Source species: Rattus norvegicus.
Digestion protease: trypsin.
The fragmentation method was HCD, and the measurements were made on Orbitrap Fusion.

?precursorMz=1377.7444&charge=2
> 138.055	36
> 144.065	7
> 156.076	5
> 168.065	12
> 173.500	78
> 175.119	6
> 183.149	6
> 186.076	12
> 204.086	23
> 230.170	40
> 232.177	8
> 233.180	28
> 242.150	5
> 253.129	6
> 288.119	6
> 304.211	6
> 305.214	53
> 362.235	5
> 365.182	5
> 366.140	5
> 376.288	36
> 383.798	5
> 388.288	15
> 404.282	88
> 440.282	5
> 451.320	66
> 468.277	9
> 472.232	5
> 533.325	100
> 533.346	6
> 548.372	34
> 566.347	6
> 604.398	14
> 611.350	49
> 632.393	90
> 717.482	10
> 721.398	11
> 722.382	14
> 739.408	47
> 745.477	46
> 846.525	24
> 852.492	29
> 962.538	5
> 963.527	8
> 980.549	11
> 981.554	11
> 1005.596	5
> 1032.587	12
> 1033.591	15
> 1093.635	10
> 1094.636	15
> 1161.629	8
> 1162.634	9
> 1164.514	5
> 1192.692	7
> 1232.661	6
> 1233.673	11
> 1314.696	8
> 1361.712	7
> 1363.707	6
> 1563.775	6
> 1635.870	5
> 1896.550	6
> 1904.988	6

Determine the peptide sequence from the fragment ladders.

With m/z 1377.7444 and charge 2+, the precursor has a neutral mass of 2753.474 Da.

The y-ion series, read from the C-terminus, with a start of 19.018 (water plus a proton):
y1 451.320: +432.302 = K(+304.21)
y2 611.350: +160.030 = C(+57.02)
y3 739.408: +128.058 = Q
y4 852.492: +113.084 = L/I
y5 980.549: +128.057 = Q
y6 1093.635: +113.086 = L/I
From the end of the y ladder to the whole peptide (MH+): 1660.85 = unidentified residues

Start at 1.007 (a proton) and follow the b series from the N-terminus:
b1 404.282: +403.275 = V with the terminal +304.21
b2 533.325: +129.043 = E
b3 632.393: +99.068 = V
b4 745.477: +113.084 = L/I
b5 846.525: +101.048 = T
b 1032.587: +186.062 = maybe W, or A + D, or E + G; order not shown
b 1161.629: +129.042 = E
b 1232.661: +71.032 = A
b 1361.712: +129.051 = E

Given the precursor mass, the b ion at 1361.712 and the y ion at 1093.635 break bonds that are 300.14 apart: maybe H + Y, or N + W; order not shown

What the steps support is (+304.21)-VEVLT<gap 186.062>EAE<gap 300.14>LQLQC(+57.02)K(+304.21); they leave the rest open. L is written for L/I.

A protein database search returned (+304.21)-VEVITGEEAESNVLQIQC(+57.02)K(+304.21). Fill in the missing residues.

186.062 = GE (calculated 186.064)
300.14 = SNV (calculated 300.143)
Calculated mass 2753.477 Da; observed 2753.474 Da.

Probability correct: 99%
Assignments: 242.150 int(LQ), 288.119 int(TGE), 305.214 intact tag, 376.288 a1, 404.282 b1, 451.320 y1, 533.325 b2, 604.398 a3, 611.350 y2, 632.393 b3, 717.482 a4, 721.398 y3-H2O, 722.382 y3-NH3, 739.408 y3, 745.477 b4, 846.525 b5, 852.492 y4, 963.527 y5-NH3, 980.549 y5, 981.554 y5 isotope, 1032.587 b7, 1033.591 b7 isotope, 1093.635 y6, 1161.629 b8, 1162.634 b8 isotope, 1232.661 b9, 1361.712 b10